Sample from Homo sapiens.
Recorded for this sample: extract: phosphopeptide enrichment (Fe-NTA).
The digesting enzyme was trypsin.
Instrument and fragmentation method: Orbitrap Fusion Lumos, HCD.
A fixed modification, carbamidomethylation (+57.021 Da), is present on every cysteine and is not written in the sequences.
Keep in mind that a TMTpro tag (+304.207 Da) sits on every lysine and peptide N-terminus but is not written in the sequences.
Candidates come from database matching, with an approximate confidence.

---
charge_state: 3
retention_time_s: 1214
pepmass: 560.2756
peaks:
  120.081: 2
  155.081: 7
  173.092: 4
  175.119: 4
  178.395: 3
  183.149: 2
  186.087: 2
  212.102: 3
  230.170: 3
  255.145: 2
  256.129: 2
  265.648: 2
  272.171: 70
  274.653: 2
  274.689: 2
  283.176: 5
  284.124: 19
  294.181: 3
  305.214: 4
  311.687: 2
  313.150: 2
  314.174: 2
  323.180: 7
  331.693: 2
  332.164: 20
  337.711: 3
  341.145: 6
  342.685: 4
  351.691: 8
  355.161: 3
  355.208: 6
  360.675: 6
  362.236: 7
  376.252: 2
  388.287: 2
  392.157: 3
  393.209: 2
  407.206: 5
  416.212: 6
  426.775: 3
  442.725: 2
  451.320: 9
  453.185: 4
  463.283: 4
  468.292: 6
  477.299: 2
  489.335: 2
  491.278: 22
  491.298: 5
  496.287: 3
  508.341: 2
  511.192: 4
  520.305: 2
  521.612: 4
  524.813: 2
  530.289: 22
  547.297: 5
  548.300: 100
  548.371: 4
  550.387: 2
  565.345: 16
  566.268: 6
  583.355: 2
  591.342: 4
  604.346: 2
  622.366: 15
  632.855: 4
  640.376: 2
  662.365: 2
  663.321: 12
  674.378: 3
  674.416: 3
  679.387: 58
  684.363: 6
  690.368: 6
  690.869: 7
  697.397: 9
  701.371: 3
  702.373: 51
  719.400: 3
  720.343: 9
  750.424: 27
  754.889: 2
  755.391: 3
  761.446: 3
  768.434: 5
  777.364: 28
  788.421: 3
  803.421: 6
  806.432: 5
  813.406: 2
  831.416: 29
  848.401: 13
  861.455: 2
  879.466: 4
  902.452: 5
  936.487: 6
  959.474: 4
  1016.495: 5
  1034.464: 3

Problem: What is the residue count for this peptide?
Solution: Length: 14 residues.

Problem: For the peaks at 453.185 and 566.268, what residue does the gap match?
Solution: Difference 113.083, in line with leucine or isoleucine (L/I) (residue mass 113.084).

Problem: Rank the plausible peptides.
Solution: {"GEGPGEAGGPLT(+79.97)PR": "99%"}

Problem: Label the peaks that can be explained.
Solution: int. GP (155.081), y1 (175.119), int. AGG (186.087), int. GPG (212.102), y2-NH3 (255.145), y2 (272.171), y5-H3PO4²⁺ (283.176), int. EGP (284.124), whole tag (305.214), y6-H3PO4²⁺ (311.687), y5²⁺ (332.164), int. EGPG (341.145), int. PGEA (355.161), y3-H3PO4 (355.208), y6²⁺ (360.675), b1 (362.236), int. PLT(+79.97) (392.157), y3 (453.185), a2 (463.283), y4-H3PO4 (468.292), b2 (491.278), a3 (520.305), b3-H2O (530.289), b3 (548.300), y5-H3PO4 (565.345), y4 (566.268), y6-H3PO4 (622.366), y5 (663.321), a5 (674.378), y7-H3PO4 (679.387), b5-H2O (684.363), b5 (702.373), y6 (720.343), y8-H3PO4 (750.424), y7 (777.364), a6 (803.421), b6-H2O (813.406), b6 (831.416), y8 (848.401), y9-H3PO4 (879.466), b7 (902.452), y10-H3PO4 (936.487), b8 (959.474), b9 (1016.495), y10 (1034.464)

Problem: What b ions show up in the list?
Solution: b1, b2, b3, b5, b6, b7, b8 and b9.

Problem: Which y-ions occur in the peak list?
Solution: y1, y2, y3, y4, y5, y6, y7, y8 and y10.